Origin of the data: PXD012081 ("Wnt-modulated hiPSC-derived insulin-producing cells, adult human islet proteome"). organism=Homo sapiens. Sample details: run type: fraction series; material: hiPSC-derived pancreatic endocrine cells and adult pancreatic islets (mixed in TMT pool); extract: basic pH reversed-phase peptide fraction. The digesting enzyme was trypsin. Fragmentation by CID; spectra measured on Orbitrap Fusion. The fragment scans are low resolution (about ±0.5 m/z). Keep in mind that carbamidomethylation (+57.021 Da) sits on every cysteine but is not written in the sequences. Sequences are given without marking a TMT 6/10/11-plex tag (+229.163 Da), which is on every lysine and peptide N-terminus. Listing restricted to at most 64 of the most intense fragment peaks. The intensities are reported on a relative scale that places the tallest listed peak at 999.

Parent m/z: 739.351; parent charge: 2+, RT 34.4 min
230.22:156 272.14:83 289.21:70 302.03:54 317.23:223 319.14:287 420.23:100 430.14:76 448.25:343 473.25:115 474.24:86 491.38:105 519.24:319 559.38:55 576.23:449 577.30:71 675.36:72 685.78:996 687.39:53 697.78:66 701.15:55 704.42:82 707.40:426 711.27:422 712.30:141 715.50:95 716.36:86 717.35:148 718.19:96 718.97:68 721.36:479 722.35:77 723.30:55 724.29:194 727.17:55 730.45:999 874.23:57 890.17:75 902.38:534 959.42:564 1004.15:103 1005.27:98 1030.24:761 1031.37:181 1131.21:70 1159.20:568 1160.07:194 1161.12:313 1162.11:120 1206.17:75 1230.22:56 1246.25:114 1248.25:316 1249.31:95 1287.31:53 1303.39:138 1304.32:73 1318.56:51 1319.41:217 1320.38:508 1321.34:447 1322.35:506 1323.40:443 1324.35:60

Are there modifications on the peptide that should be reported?
No, nothing to report.

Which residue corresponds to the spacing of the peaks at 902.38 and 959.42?
A residue mass of 57.02, that of glycine (G), matches the observed gap of 57.04.

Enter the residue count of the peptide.
11 amino acid residues.

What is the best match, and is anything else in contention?
SMAGYYQESGR, probability 99%

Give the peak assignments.
a1: 289.21
y3-NH3: 302.03
b1: 317.23
y3: 319.14
a2: 420.23
b2 or y4: 448.25
a3: 491.38
b3: 519.24
y5 or b4: 576.23
precursor-H2O²⁺: 730.45
y7: 902.38
y8: 959.42
y9: 1030.24
y9 M+1: 1031.37

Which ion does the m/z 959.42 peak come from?
mz=959.42; ion=y8; description=the last 8 residues (GYYQESGR), charge 1+